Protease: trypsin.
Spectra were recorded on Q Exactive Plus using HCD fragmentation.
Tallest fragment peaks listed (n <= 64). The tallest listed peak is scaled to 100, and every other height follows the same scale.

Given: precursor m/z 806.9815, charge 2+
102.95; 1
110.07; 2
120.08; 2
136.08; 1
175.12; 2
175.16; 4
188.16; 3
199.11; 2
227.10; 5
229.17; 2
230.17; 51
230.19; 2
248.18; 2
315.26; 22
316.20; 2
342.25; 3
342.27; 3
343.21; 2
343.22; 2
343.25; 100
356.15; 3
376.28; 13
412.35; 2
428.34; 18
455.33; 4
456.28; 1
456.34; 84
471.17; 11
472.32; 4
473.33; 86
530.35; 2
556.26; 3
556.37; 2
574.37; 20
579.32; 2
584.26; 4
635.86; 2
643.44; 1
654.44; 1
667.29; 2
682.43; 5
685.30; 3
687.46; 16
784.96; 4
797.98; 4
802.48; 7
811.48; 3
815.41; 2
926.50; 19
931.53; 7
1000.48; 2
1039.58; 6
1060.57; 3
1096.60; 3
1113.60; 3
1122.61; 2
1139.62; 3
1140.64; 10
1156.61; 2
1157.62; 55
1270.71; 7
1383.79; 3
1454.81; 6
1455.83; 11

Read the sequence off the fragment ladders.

The 2+ precursor at m/z 806.9815 corresponds to a neutral mass of 1611.948 Da.

The y series goes from the C-terminus, and its starting value is water plus a proton (19.018):
y1 376.28: +357.26 = K(+229.16)
y2 473.33: +97.05 = P
y3 574.37: +101.04 = T
y4 687.46: +113.09 = L/I
y5 802.48: +115.02 = D
y6 931.53: +129.05 = E
y7 1060.57: +129.04 = E
y8 1157.62: +97.05 = P
y9 1270.71: +113.09 = L/I
Delta (MH+ - last y): 342.25 = L/I with the terminal +229.16

b ions in order from the N-terminus, measured from a proton (1.007):
b1 343.25: +342.24 = L/I with the terminal +229.16
b2 456.34: +113.09 = L/I
b4 682.43: +226.09 = a mass that would fit E + P
b5 811.48: +129.05 = E
b6 926.50: +115.02 = D
b7 1039.58: +113.08 = L/I
b8 1140.64: +101.06 = T
Whole peptide (MH+, less water) minus the last b ion: 454.31 = a mass that would fit K(+229.16) + P

The match is (+229.16)-LIPEEDITPK(+229.16) (calculated mass 1611.949 Da). Telling L from I takes more than these masses.

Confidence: high, 99%
Explained peaks:
- b1, 343.25
- y2, 473.33
- b2, 456.34
- y8, 1157.62
- tag ion, 230.17
- a1, 315.26
- y3, 574.37
- b6, 926.50
- a2, 428.34
- y4, 687.46
- y1, 376.28
- int. PEED, 471.17
- b8, 1140.64
- y9, 1270.71
- y6, 931.53
- y5, 802.48
- b7, 1039.58
- b4, 682.43
- int. PE, 227.10
- int. PEEDI, 584.26
- parent-H2O++, 797.98
- y7, 1060.57
- int. PEE, 356.15
- b5, 811.48
- y8-H2O, 1139.62
- int. PEEDIT, 685.30
- y8++, 579.32
- b8-H2O, 1122.61
- y9++, 635.86
- int. TP, 199.11
- y3-H2O, 556.37
- a4, 654.44